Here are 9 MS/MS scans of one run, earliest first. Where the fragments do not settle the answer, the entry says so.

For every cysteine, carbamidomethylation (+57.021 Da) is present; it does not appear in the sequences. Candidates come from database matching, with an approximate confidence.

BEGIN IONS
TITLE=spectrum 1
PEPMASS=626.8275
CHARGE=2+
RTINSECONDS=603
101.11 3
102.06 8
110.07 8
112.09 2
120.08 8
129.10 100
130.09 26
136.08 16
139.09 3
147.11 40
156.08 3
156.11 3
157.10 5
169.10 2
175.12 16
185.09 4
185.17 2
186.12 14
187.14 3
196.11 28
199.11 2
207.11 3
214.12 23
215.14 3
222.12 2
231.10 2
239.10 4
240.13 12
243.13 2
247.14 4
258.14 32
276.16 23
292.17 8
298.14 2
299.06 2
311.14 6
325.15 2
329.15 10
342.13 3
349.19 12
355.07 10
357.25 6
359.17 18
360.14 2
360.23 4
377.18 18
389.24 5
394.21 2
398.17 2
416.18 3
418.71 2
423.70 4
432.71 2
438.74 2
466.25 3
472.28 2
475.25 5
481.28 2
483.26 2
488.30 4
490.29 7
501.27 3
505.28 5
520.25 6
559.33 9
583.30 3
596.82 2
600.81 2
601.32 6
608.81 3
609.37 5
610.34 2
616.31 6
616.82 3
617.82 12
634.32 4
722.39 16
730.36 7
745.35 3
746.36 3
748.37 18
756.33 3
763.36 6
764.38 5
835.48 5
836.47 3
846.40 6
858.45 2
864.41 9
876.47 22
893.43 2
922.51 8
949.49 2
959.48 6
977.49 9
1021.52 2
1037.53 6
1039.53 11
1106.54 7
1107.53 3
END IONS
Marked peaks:
| m/z | ion |
|---|---|
| 101.11 | immonium K |
| 102.06 | immonium E |
| 129.10 | y1-H2O |
| 130.09 | y1-NH3 |
| 136.08 | immonium Y |
| 147.11 | y1 |
| 186.12 | a2 |
| 187.14 | int(TI-CO) |
| 196.11 | b2-H2O |
| 214.12 | b2 |
| 215.14 | int(TI) |
| 231.10 | int(ET) |
| 243.13 | int(IE) |
| 258.14 | y2-H2O |
| 276.16 | y2 |
| 292.17 | int(KY) |
| 342.13 | int(EET-H2O) |
| 349.19 | a3 |
| 359.17 | b3-H2O |
| 360.14 | int(EET) |
| 377.18 | b3 |
| 389.24 | y3 |
| 423.70 | b7-H2O^2+ |
| 432.71 | b7^2+ |
| 438.74 | y7^2+ |
| 472.28 | y4-H2O |
| 490.29 | y4 |
| 505.28 | b4 |
| 601.32 | y5-H2O |
| 616.31 | b5-H2O |
| 617.82 | p-H2O^2+ |
| 634.32 | b5 |
| 730.36 | y6-H2O |
| 745.35 | b6-H2O |
| 748.37 | y6 |
| 763.36 | b6 |
| 846.40 | b7-H2O |
| 864.41 | b7 |
| 876.47 | y7 |
| 959.48 | b8-H2O |
| 977.49 | b8 |
| 1021.52 | y8-H2O |
| 1039.53 | y8 |
| 1106.54 | b9 |
Leading candidate: [Formyl]-GKYKEETIEK
Confidence: fairly confident, 90%
Elemental formula: C55H89N13O20
Mass error: +4.6 ppm
Cleavages seen: 8 of 9
Order not fixed by the main ion series: G1-K2

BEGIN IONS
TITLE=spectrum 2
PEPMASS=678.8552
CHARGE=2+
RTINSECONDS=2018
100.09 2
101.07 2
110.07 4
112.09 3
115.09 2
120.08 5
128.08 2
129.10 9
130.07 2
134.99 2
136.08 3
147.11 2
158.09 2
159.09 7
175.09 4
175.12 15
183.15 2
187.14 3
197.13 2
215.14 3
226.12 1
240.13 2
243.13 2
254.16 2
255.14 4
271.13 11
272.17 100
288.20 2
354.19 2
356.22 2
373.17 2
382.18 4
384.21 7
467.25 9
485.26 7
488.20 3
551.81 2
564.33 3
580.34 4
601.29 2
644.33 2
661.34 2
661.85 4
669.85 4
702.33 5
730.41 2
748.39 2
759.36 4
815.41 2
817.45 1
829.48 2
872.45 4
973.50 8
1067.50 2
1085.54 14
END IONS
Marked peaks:
| m/z | ion |
|---|---|
| 112.09 | immonium R-NH3 |
| 158.09 | y1-NH3 |
| 175.12 | y1 |
| 187.14 | int(LT-CO) |
| 197.13 | int(LT-H2O) |
| 215.14 | int(LT) |
| 243.13 | a2 |
| 254.16 | y2-H2O |
| 255.14 | y2-NH3 |
| 271.13 | b2 |
| 272.17 | y2 |
| 356.22 | a3 |
| 373.17 | int(DEK) |
| 384.21 | b3 |
| 467.25 | b4-H2O |
| 485.26 | b4 |
| 488.20 | int(DEKD) |
| 580.34 | b5-H2O |
| 644.33 | y5 |
| 669.85 | p-H2O^2+ |
| 759.36 | y6 |
| 872.45 | y7 |
| 973.50 | y8 |
| 1085.54 | b9 |
Leading candidate: [Formyl]-ELLTLDEKDPR
Confidence: fairly confident, 85%
Close rivals: anything else, doubtful, 15%
Elemental formula: C58H97N15O22
Mass error: +1.9 ppm
Cleavages seen: 7 of 10
Protein match: Small ribosomal subunit protein uS4 (Rps9, Q6ZWN5)
Order not fixed by the main ion series: E1-L2, E7-D9

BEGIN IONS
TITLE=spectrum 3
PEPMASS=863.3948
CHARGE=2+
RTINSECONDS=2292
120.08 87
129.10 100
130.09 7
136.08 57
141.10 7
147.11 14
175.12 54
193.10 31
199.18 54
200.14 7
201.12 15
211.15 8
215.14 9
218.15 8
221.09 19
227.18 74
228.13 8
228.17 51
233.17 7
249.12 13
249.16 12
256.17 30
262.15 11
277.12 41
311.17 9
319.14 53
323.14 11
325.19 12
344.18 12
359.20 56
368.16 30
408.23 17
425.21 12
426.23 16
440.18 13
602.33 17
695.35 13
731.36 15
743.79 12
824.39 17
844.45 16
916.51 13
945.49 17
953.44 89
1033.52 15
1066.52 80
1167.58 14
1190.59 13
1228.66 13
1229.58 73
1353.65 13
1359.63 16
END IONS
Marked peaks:
| m/z | ion |
|---|---|
| 120.08 | immonium F |
| 136.08 | immonium Y |
| 175.12 | y1 |
| 193.10 | a2 |
| 221.09 | b2 |
| 249.12 | int(FE-CO) |
| 262.15 | y2 |
| 277.12 | int(FE) |
| 368.16 | b3 |
| 425.21 | y3 |
| 440.18 | int(YFE) |
| 695.35 | y5 |
| 824.39 | y6 |
| 953.44 | y7 |
| 1066.52 | y8 |
| 1229.58 | y9 |
Leading candidate: GYFEYIEENK[Formyl]YSR
Confidence: fairly confident, 90%
Elemental formula: C79H108N18O26
Mass error: +4.0 ppm
Cleavages seen: 10 of 12
Protein match: Heterogeneous nuclear ribonucleoprotein U (Hnrnpu, Q8VEK3)
Order not fixed by the main ion series: G1-Y2, N9-K10

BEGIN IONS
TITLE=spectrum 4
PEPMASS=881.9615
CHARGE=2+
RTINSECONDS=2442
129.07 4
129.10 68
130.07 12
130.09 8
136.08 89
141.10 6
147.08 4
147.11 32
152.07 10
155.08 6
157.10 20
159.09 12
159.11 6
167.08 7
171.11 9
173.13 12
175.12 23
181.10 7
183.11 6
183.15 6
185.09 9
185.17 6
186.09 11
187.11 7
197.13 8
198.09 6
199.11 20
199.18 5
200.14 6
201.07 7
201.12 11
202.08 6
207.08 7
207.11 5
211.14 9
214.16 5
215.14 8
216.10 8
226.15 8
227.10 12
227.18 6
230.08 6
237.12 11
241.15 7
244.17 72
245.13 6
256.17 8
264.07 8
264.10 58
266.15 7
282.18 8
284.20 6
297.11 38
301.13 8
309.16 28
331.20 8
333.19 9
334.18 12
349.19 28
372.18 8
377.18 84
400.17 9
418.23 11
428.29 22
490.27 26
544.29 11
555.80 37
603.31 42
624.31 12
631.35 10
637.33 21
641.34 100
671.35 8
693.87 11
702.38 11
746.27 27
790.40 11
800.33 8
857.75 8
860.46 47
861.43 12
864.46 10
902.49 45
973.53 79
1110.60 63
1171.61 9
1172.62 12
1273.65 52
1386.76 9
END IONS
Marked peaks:
| m/z | ion |
|---|---|
| 129.10 | y1-H2O |
| 130.09 | y1-NH3 |
| 136.08 | immonium Y |
| 147.11 | y1 |
| 157.10 | int(VG) |
| 167.08 | int(SP-H2O) |
| 171.11 | int(GL) |
| 173.13 | int(SL-CO) |
| 183.11 | int(SL-H2O) |
| 185.09 | int(SP) |
| 186.09 | int(GQ) |
| 198.09 | int(QS-H2O) |
| 199.18 | int(LI-CO) |
| 201.12 | int(SL) |
| 207.08 | b1 |
| 216.10 | int(QS) |
| 226.15 | y2-H2O |
| 227.18 | int(LI) |
| 244.17 | y2 |
| 264.10 | b2 |
| 284.20 | int(GLI) |
| 301.13 | int(YH) |
| 331.20 | y3 |
| 349.19 | a3 |
| 377.18 | b3 |
| 418.23 | y4 |
| 490.27 | b4 |
| 555.80 | y11^2+ |
| 603.31 | y6 |
| 637.33 | y12^2+ |
| 693.87 | y13^2+ |
| 702.38 | y7 |
| 790.40 | b6 |
| 861.43 | b7 |
| 902.49 | y9 |
| 973.53 | y10 |
| 1110.60 | y11 |
| 1273.65 | y12 |
| 1386.76 | y13 |
Leading candidate: [Carbamyl]-YGLIYHASLVGQSSPK
Confidence: fairly confident, 90%
Elemental formula: C80H123N21O24
Mass error: +2.0 ppm
Cleavages seen: 13 of 15
Protein match: Nucleolar protein 58 (Nop58, Q6DFW4)
Order not fixed by the main ion series: S8-L9, G11-Q12

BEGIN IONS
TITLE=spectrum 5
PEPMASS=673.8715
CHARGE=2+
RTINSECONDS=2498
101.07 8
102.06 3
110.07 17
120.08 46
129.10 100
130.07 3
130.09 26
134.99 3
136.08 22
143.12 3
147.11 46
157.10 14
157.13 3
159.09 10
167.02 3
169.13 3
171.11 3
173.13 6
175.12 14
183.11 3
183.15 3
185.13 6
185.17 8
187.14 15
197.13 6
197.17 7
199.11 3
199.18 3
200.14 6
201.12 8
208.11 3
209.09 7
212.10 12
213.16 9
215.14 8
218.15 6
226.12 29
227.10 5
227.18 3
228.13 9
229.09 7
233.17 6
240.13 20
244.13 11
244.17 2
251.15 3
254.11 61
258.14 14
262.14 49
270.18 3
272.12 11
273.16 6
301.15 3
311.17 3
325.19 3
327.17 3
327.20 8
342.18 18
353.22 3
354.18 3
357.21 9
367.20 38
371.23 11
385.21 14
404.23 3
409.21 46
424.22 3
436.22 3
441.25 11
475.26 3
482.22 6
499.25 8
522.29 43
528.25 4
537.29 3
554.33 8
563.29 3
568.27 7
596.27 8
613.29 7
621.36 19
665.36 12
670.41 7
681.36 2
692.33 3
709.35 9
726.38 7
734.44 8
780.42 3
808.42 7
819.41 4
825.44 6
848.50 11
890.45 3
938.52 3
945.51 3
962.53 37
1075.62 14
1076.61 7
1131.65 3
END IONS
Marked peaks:
| m/z | ion |
|---|---|
| 120.08 | immonium F |
| 129.10 | y1-H2O |
| 130.09 | y1-NH3 |
| 147.11 | y1 |
| 185.17 | int(LV-CO) |
| 200.14 | int(LN-CO) |
| 213.16 | int(LV) |
| 228.13 | int(LN) |
| 229.09 | int(NN) |
| 244.13 | a2 |
| 254.11 | b2-H2O |
| 262.14 | y2 |
| 272.12 | b2 |
| 327.20 | int(NLV) |
| 342.18 | int(LNN) |
| 357.21 | a3 |
| 367.20 | b3-H2O |
| 385.21 | b3 |
| 409.21 | y3 |
| 441.25 | int(NNLV) |
| 475.26 | int(VLFD) |
| 482.22 | b4-NH3 |
| 499.25 | b4 |
| 522.29 | y4 |
| 596.27 | b5-NH3 |
| 613.29 | b5 |
| 621.36 | y5 |
| 665.36 | p-NH3^2+ |
| 709.35 | b6-NH3 |
| 726.38 | b6 |
| 734.44 | y6 |
| 808.42 | b7-NH3 |
| 825.44 | b7 |
| 848.50 | y7 |
| 938.52 | b8 |
| 945.51 | y8-NH3 |
| 962.53 | y8 |
| 1075.62 | y9 |
Leading candidate: [Formyl]-DKLNNLVLFDK
Confidence: fairly confident, 85%
Close rivals: anything else, doubtful, 15%
Elemental formula: C61H99N15O19
Mass error: +3.2 ppm
Cleavages seen: 9 of 10
Protein match: Small ribosomal subunit protein eS25 (Rps25, P62852)
Order not fixed by the main ion series: D1-K2

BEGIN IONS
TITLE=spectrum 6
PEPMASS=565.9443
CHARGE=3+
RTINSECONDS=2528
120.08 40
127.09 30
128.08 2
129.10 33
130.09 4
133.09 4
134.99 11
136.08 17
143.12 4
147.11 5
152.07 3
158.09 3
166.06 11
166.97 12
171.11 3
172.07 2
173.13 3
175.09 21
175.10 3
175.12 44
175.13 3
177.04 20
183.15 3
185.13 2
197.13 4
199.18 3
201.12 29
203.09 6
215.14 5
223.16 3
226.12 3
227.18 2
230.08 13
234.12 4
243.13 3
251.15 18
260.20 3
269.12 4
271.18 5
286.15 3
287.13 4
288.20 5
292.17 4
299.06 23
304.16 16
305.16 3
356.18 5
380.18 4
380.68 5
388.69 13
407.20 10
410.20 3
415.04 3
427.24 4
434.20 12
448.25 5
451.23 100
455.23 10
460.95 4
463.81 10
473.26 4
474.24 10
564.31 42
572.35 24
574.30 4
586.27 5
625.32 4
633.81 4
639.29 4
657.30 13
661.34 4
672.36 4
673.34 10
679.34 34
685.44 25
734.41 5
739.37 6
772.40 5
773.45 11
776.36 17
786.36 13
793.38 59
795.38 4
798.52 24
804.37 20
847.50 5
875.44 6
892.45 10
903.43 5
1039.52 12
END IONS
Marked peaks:
| m/z | ion |
|---|---|
| 120.08 | immonium F |
| 143.12 | int(GI-CO) |
| 158.09 | y1-NH3 |
| 171.11 | int(GI) |
| 175.12 | y1 |
| 226.12 | y3^2+ |
| 230.08 | int(ND) |
| 286.15 | y2-H2O |
| 287.13 | y2-NH3 |
| 304.16 | y2 |
| 434.20 | y3-NH3 |
| 451.23 | y3 |
| 474.24 | b5 |
| 564.31 | y4 |
| 639.29 | b7-H2O |
| 657.30 | b7 |
| 661.34 | y5-H2O |
| 679.34 | y5 |
| 776.36 | y6-NH3 |
| 786.36 | b8-H2O |
| 793.38 | y6 |
| 804.37 | b8 |
| 875.44 | y7-NH3 |
| 892.45 | y7 |
| 903.43 | b9 |
| 1039.52 | y8 |
Leading candidate: ATGIMNS[Dehydrated]FVNDIFER
Confidence: tentative, 55%
Close rivals: AT[Dehydrated]GIMNSFVNDIFER, doubtful, 30%; anything else, doubtful, 15%
Localization is not certain.
Protein match: Core Histone H2A/H2B/H3 domain-containing protein (H2bc22, Q8C622)

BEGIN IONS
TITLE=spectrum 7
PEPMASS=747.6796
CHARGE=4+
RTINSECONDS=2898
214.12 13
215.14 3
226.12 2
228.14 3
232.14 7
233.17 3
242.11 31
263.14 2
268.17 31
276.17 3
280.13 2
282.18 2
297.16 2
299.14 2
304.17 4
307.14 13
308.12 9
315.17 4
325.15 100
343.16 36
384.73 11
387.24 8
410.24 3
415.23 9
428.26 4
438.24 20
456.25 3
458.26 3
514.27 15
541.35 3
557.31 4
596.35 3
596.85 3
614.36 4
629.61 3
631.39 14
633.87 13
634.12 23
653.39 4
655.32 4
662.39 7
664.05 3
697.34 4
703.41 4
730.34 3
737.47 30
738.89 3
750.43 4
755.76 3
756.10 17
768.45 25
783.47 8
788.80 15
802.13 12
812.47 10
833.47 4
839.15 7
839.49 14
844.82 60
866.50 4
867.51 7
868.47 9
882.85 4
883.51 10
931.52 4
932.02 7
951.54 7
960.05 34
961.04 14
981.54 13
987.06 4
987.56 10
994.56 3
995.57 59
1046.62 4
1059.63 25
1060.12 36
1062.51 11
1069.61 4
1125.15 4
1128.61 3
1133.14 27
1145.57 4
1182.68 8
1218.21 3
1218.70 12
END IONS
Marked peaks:
| m/z | ion |
|---|---|
| 214.12 | a2 |
| 215.14 | int(TL) |
| 228.14 | int(NL) |
| 242.11 | b2 |
| 268.17 | int(PAV) |
| 276.17 | int(FK) |
| 282.18 | int(LPA) |
| 315.17 | a3 |
| 325.15 | b3-H2O |
| 343.16 | b3 |
| 384.73 | y6^2+ |
| 415.23 | int(PAVF) |
| 438.24 | b4-H2O |
| 456.25 | b4 |
| 614.36 | y10^2+ |
| 631.39 | y5 |
| 662.39 | y11-NH3^2+ |
| 664.05 | y17^3+ |
| 750.43 | y6-H2O |
| 755.76 | y19^3+ |
| 768.45 | y6 |
| 788.80 | y20^3+ |
| 812.47 | y21^3+ |
| 844.82 | y22^3+ |
| 867.51 | y7 |
| 951.54 | y16-NH3^2+ |
| 960.05 | y16^2+ |
| 981.54 | b9-NH3 |
| 987.06 | y17-NH3^2+ |
| 987.56 | b18^2+ |
| 995.57 | y17^2+ |
| 1059.63 | y18^2+ |
| 1060.12 | y18^2+ M+1 |
| 1069.61 | b10 |
| 1128.61 | y9 |
| 1133.14 | y19^2+ |
| 1182.68 | y20^2+ |
| 1218.21 | y21^2+ |
Leading candidate: [Formyl]-NVTLPAVFKAPIRPDIVNFVHTNLRK
Confidence: fairly confident, 85%
Close rivals: anything else, doubtful, 15%
Elemental formula: C138H223N39O35
Mass error: +0.8 ppm
Cleavages seen: 15 of 25
Protein match: Large ribosomal subunit protein uL4 (Rpl4, Q9D8E6)
Order not fixed by the main ion series: N1-V2, P11-I16, T22-K26

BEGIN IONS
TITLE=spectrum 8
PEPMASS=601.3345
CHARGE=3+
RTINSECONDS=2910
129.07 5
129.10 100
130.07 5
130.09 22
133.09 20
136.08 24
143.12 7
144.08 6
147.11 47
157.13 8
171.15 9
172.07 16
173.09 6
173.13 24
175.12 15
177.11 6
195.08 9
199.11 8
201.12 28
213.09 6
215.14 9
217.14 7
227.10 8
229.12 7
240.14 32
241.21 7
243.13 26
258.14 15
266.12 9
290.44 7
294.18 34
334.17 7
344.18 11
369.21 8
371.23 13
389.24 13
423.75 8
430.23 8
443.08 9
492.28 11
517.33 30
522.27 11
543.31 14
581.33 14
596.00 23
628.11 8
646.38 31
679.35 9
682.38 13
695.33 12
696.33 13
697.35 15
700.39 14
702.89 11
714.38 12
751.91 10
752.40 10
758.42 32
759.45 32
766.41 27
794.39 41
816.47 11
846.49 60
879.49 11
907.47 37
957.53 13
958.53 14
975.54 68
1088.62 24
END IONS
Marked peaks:
| m/z | ion |
|---|---|
| 129.10 | y1-H2O |
| 130.09 | y1-NH3 |
| 144.08 | a1 |
| 147.11 | y1 |
| 172.07 | b1 |
| 258.14 | y2-H2O |
| 371.23 | y3-H2O |
| 389.24 | y3 |
| 423.75 | y7^2+ |
| 430.23 | int(KVDS) |
| 517.33 | y4 |
| 522.27 | b9^2+ |
| 646.38 | y5 |
| 697.35 | b6-NH3 |
| 714.38 | b6 |
| 751.91 | y13^2+ |
| 759.45 | y6 |
| 846.49 | y7 |
| 957.53 | y8-H2O |
| 958.53 | y8-NH3 |
| 975.54 | y8 |
| 1088.62 | y9 |
Leading candidate: [Carbamyl]-QKVDSLLESLEKIEK
Confidence: leaning, 75%
Close rivals: anything else, doubtful, 25%

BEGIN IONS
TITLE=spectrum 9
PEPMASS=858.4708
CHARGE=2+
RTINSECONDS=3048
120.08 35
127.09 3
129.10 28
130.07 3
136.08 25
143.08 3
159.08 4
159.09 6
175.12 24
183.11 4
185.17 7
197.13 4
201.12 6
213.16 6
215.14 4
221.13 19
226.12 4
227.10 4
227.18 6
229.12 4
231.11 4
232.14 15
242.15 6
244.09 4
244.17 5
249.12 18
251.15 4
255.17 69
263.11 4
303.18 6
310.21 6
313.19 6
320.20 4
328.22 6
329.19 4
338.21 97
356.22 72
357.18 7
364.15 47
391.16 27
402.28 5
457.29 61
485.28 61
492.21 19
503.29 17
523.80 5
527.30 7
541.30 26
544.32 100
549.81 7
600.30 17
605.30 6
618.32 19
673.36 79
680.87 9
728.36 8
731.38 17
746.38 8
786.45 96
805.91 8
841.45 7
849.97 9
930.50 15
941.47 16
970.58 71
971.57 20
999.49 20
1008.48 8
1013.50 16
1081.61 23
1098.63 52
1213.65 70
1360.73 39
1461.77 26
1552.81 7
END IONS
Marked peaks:
| m/z | ion |
|---|---|
| 120.08 | immonium F |
| 175.12 | y1 |
| 197.13 | int(LT-H2O) |
| 215.14 | int(LT) |
| 221.13 | int(TF-CO) |
| 227.18 | a2 |
| 231.11 | int(TF-H2O) |
| 232.14 | y2 |
| 242.15 | int(QL) |
| 244.09 | int(DQ) |
| 249.12 | int(TF) |
| 255.17 | b2 |
| 313.19 | int(QLA) |
| 328.22 | a3 |
| 338.21 | b3-H2O |
| 356.22 | b3 |
| 357.18 | int(DQL) |
| 364.15 | int(TFD) |
| 391.16 | int(FDQ) |
| 457.29 | y4 |
| 485.28 | b4-H2O |
| 492.21 | int(TFDQ) |
| 503.29 | b4 |
| 527.30 | y5-NH3 |
| 541.30 | y10-NH3^2+ |
| 544.32 | y5 |
| 549.81 | y10^2+ |
| 600.30 | b5-H2O |
| 618.32 | b5 |
| 673.36 | y6 |
| 680.87 | y12^2+ |
| 728.36 | b6-H2O |
| 731.38 | y13^2+ |
| 746.38 | b6 |
| 786.45 | y7 |
| 841.45 | b7-H2O |
| 930.50 | b8 |
| 970.58 | y9 |
| 1081.61 | y10-NH3 |
| 1098.63 | y10 |
| 1213.65 | y11 |
| 1360.73 | y12 |
| 1461.77 | y13 |
Leading candidate: [Formyl]-ILTFDQLALESPKGR
Confidence: fairly confident, 90%
Elemental formula: C77H126N20O24
Mass error: +1.0 ppm
Cleavages seen: 11 of 14
Protein match: Large ribosomal subunit protein eL18 (Rpl18, P35980)
Order not fixed by the main ion series: I1-L2, L7-A8, P12-K13

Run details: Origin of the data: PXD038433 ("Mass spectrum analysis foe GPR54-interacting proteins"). The sample comes from Mus musculus. The study asks how the GPCR Gpr54, activated by kisspeptin-10 (Kp-10), controls Src kinase activity in osteoclasts. Gpr54 was immunoprecipitated from RAW264.7 macrophage lysates with or without 20 minutes of Kp-10 treatment, and co-precipitated proteins, especially phosphatases, were identified by label-free mass spectrometry. Enzyme: trypsin. MS2 spectra: HCD, acquired on Q Exactive.